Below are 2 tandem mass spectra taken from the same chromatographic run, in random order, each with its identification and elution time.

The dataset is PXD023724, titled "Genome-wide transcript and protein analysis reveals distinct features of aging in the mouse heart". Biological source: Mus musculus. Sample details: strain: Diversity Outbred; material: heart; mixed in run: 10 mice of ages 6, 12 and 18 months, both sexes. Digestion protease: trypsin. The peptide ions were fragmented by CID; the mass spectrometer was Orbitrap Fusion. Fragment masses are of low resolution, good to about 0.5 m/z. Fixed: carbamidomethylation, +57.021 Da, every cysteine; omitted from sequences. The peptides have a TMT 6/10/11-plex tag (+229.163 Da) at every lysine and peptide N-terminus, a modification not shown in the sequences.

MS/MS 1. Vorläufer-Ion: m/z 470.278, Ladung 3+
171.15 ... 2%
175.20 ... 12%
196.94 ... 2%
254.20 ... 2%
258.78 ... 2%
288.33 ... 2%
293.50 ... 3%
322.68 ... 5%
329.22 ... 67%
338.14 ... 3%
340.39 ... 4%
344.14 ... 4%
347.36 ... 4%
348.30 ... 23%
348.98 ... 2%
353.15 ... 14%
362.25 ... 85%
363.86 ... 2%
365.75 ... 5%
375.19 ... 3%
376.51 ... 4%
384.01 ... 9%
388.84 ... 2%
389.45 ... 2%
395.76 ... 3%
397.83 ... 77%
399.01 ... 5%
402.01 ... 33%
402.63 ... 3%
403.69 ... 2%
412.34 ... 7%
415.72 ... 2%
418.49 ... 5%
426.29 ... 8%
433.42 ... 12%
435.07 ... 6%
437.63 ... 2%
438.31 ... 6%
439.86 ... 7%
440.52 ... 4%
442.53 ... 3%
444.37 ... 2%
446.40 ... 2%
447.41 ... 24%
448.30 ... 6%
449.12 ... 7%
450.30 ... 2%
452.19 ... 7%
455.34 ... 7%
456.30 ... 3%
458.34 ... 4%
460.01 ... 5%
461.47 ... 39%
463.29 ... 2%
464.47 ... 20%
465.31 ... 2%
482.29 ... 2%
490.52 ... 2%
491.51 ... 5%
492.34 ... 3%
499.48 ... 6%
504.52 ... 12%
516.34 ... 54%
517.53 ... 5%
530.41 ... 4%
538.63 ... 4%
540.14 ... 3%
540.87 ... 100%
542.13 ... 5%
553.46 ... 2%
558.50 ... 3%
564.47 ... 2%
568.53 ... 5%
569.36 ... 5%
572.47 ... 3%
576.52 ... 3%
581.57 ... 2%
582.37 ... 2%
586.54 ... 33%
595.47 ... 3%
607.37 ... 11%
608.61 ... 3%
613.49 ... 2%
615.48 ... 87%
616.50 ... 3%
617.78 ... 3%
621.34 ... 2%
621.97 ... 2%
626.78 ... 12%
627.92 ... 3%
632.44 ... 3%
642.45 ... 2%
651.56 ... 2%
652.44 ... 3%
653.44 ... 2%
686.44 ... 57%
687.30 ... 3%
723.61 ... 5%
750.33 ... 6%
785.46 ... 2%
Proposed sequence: VIGSHAVNGVAR
Confidence in the match: 0.99
Fragment annotation:
| m/z | ion |
|---|---|
| 175.20 | y1 |
| 329.22 | b1 |
| 362.25 | b5^2 |
| 397.83 | b6^2 |
| 402.01 | y4 |
| 464.47 | precursor-18^3 |
| 499.48 | b3 |
| 504.52 | b8^2 |
| 516.34 | y5 |
| 517.53 | y5 13C |
| 540.87 | y11^2 |
| 586.54 | b4 |
| 615.48 | y6 |
| 616.50 | y6 13C |
| 686.44 | y7 |
| 687.30 | y7 13C |
| 723.61 | b5 |
RT (min): 30.0

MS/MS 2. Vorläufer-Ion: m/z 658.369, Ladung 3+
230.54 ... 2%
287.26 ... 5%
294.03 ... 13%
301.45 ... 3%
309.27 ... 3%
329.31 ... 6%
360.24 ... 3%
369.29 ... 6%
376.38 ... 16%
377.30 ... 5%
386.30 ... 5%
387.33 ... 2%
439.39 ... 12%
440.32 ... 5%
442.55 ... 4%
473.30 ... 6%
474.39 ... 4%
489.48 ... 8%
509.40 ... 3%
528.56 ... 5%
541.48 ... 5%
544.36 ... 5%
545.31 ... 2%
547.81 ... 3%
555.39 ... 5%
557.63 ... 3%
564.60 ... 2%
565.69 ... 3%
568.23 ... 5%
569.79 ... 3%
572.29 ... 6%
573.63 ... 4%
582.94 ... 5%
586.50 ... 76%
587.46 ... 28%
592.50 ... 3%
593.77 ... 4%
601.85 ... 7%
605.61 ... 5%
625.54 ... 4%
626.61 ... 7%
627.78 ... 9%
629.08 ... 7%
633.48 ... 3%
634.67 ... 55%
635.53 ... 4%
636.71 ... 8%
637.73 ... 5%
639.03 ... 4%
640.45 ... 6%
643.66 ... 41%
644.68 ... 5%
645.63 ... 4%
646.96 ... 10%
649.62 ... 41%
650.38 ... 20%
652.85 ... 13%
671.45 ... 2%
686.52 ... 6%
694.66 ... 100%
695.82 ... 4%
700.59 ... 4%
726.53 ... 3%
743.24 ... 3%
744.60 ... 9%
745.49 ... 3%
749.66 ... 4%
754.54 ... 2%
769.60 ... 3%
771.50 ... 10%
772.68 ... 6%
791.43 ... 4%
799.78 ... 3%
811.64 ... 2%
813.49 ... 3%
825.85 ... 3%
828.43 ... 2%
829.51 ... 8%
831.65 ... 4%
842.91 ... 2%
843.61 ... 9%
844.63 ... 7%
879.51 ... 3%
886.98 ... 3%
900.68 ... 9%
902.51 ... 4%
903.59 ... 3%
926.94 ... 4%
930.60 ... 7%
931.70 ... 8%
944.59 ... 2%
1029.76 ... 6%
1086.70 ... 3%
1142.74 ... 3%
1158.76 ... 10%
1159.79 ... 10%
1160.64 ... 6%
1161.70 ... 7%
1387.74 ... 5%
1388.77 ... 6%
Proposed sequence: GADLSGITEENAPLK
Confidence in the match: 0.99
Fragment annotation:
| m/z | ion |
|---|---|
| 287.26 | b1 |
| 294.03 | y3^2 or b4^2 |
| 376.38 | y1 |
| 377.30 | y1 13C |
| 473.30 | b3 |
| 489.48 | y2 |
| 586.50 | y3 |
| 587.46 | y3 13C |
| 652.85 | precursor-18^3 |
| 694.66 | y11^2 or b12^2 |
| 754.54 | y5-17 |
| 771.50 | y5 |
| 772.68 | y5 13C |
| 843.61 | b7 |
| 900.68 | y6 |
| 944.59 | b8 |
| 1029.76 | y7 |
RT (min): 84.8